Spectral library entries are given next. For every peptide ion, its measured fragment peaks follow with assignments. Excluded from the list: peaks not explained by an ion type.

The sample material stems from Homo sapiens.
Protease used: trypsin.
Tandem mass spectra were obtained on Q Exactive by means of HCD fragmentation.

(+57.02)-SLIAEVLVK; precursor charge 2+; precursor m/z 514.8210
117.0660 [29%] [a1] 129.1024 [5%] [y1-H2O] 130.0863 [4%] [y1-NH3] 147.1129 [10%] [y1] 157.1340 [3%] [internal-IA-CO]
185.1287 [20%] [internal-IA] 185.1648 [2%] [internal-VL-CO] 199.1805 [2%] [internal-LI-CO] 201.0872 [5%] [internal-AE] 213.1587 [3%] [internal-VL]
227.1742 [2%] [internal-LI] 229.1186 [2%] [internal-EV] 230.1499 [100%] [a2] 240.1344 [5%] [b2-H2O] 246.1817 [8%] [y2]
258.1449 [26%] [b2] 300.1552 [12%] [internal-AEV] 314.1708 [7%] [internal-IAE] 342.2030 [2%] [internal-EVL] 359.2658 [8%] [y3]
371.2290 [3%] [b3] 413.2393 [15%] [internal-IAEV] 427.2557 [2%] [internal-LIAE] 458.3353 [5%] [y4] 571.3114 [1%] [b5]
587.3767 [3%] [y5] 658.4143 [22%] [y6] 771.4976 [34%] [y7] 884.5818 [3%] [y8]
Posterior probability: 0.85

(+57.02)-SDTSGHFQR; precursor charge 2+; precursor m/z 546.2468
101.0711 [7%] [Q immonium] 110.0715 [63%] [H immonium] 112.0872 [6%] [R-NH3 immonium] 117.0660 [100%] [a1] 120.0808 [10%] [F immonium]
158.0924 [4%] [y1-NH3] 167.0931 [24%] [internal-GH-CO] 171.0766 [14%] [internal-TS-H2O] 175.1190 [58%] [y1] 189.0871 [4%] [internal-TS]
195.0878 [7%] [internal-GH] 232.0925 [25%] [a2] 242.0773 [34%] [b2-H2O] 260.0878 [60%] [b2] 303.1764 [23%] [y2]
361.1359 [13%] [b3] 416.7055 [11%] [y7++] 450.2464 [42%] [y3] 537.2412 [4%] [precursor-H2O++] 587.3064 [24%] [y4]
614.2507 [8%] [a6] 642.2487 [7%] [b6] 644.3264 [48%] [y5] 731.3594 [53%] [y6] 832.4066 [75%] [y7]
947.4321 [28%] [y8]
Posterior probability: 0.85